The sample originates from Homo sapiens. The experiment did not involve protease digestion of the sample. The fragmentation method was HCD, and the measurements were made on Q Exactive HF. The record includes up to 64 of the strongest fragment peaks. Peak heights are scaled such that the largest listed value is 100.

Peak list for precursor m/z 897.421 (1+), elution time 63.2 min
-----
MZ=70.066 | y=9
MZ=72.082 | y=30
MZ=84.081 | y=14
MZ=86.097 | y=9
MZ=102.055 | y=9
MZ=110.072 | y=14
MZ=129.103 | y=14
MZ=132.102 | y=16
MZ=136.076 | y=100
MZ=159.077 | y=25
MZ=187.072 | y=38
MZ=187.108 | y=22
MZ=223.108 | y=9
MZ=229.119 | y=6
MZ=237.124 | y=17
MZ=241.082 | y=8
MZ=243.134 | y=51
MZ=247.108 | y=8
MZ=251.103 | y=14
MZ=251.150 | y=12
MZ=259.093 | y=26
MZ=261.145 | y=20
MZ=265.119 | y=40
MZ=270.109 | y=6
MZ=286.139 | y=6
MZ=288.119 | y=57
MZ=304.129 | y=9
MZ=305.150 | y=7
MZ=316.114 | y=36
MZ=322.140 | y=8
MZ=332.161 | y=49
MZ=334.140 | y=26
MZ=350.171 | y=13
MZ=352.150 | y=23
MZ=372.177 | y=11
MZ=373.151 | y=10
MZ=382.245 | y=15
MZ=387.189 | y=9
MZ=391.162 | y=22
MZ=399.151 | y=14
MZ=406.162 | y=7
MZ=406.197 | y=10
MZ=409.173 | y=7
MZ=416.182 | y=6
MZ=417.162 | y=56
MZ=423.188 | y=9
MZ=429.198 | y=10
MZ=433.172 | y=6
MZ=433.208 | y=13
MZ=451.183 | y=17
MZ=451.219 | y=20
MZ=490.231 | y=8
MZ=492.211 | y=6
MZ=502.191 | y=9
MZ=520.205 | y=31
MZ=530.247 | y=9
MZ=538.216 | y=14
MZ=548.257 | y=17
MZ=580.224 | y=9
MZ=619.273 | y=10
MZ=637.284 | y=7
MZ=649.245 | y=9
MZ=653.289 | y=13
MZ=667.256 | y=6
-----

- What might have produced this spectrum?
  VSYTGEEL - near certain

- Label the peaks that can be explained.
  imm(Y) 136.076
int. TGE 288.119
int. TGEE 417.162
y2-18 243.134
int. GEE 316.114
imm(V) 72.082
int. SYT-18 334.140
int. SYT 352.150
b2 187.108
b4 451.219
y2 261.145
int. YTGE 451.183
y5 548.257
y1 132.102
b4-18 433.208
b3 350.171
y3-18 372.177
b6-18 619.273
y4-18 429.198
y5-18 530.247
imm(L/I) 86.097
int. YTG-18 304.129
imm(E) 102.055
int. YTG 322.140
b5-18 490.231
b6 637.284
int. SYTG 409.173
int. TGE-18 270.109